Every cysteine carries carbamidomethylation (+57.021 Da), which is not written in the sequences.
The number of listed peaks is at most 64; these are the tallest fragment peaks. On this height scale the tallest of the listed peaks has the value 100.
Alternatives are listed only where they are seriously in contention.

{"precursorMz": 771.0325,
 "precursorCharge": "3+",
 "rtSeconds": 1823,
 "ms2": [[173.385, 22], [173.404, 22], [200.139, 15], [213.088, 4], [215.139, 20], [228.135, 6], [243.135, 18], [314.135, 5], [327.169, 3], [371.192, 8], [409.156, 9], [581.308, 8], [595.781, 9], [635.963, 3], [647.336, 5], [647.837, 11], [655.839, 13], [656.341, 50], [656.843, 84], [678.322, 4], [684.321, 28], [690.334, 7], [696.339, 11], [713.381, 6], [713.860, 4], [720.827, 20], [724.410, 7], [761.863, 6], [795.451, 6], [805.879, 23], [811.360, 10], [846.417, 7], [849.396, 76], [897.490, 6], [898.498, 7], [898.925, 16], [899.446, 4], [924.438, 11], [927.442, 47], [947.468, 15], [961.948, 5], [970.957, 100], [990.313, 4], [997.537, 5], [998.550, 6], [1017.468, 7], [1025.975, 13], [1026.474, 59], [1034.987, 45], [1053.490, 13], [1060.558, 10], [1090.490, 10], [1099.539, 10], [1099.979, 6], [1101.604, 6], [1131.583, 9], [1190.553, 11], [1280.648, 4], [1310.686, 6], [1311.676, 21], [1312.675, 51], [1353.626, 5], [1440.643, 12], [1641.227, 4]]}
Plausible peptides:
1. LEQSGVSGISYHEIDDYGSVR [0.99]
Mods: none | Molecular formula: C99H151N27O37 | Error: -0.3 ppm | Backbone bonds with an ion: 14 of 20 | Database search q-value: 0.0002 | Source protein: Ribonuclease J 1 (rnjA, A0A0D8FVU2) | Location: 110-130 | Observed mass: 2310.076 Da
Annotated peaks:
| m/z | ion |
|---|---|
| 215.139 | a2 |
| 243.135 | b2 |
| 371.192 | b3 |
| 581.308 | y5 |
| 595.781 | y10^2+ |
| 678.322 | y6-H2O |
| 684.321 | b7-NH3 |
| 696.339 | y6 |
| 720.827 | y12^2+ |
| 805.879 | y14^2+ |
| 811.360 | y7 |
| 849.396 | y15^2+ |
| 898.925 | y16^2+ |
| 924.438 | y8 |
| 927.442 | y17^2+ |
| 961.948 | y18-H2O^2+ |
| 970.957 | y18^2+ |
| 1025.975 | y19-H2O^2+ |
| 1026.474 | y19-NH3^2+ |
| 1034.987 | y19^2+ |
| 1053.490 | y9 |
| 1090.490 | y20-H2O^2+ |
| 1190.553 | y10 |
| 1353.626 | y11 |
| 1440.643 | y12 |

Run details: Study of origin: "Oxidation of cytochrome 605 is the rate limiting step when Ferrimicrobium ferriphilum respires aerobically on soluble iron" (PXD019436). Source species: Ferrimicrobium acidiphilum DSM 19497. Sample details: run type: fraction series; strain: DSM 19497; material: cells; fraction: basic reverse phase fraction 07. Cleaved with trypsin. For these measurements the instrument was Orbitrap Fusion and fragmentation was done by HCD.